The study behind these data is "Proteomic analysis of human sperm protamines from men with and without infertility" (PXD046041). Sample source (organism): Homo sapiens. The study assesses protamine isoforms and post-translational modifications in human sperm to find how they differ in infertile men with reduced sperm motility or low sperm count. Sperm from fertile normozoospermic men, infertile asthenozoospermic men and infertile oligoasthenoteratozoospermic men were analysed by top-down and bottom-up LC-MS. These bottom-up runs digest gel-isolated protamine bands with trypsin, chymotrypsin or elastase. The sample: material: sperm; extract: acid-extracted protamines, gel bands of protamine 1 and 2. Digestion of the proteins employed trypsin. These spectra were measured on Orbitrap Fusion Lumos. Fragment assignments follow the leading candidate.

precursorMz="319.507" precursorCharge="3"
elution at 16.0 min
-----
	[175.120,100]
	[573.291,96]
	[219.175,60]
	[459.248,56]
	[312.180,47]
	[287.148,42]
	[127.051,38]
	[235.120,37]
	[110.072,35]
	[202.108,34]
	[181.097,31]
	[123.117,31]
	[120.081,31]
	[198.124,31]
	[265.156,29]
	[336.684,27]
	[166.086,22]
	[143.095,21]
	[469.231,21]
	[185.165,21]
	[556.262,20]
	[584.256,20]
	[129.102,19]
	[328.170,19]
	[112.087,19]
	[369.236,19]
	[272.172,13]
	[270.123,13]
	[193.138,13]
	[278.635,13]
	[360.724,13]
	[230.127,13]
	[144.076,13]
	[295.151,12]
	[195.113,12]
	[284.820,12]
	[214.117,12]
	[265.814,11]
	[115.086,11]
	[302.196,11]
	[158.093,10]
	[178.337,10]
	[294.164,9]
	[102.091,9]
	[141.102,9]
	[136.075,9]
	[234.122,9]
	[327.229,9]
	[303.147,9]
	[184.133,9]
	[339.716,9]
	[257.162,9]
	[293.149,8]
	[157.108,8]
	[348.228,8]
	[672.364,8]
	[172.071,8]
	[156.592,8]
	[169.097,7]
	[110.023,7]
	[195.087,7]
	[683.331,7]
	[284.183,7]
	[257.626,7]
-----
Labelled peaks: y1 (175.120) | y2 (312.180) | y2(2+) (156.592) | y3 (459.248) | y3(2+) (230.127) | y4 (573.291) | y4(2+) (287.148) | y5 (672.364) | y5(2+) (336.684) | b2 (172.071) | y1-H2O (157.108) | y1-NH3 (158.093) | y2-NH3 (295.151) | y4-NH3 (556.262) | y4-NH3(2+) (278.635) | y5-NH3(2+) (328.170) | a2 (144.076) | a3 (257.162) | VN internal (214.117) | Imm-H (110.072) | Imm-R-NH3 (112.087) | Imm-F (120.081)
Leading candidate: GNLVNFHR
Reliability: 99%
Intensity explained: 47% | Protein: Phospholipase A2, membrane associated (PLA2G2A, P14555) | Location: 20-27 | Measured neutral mass: 955.499 Da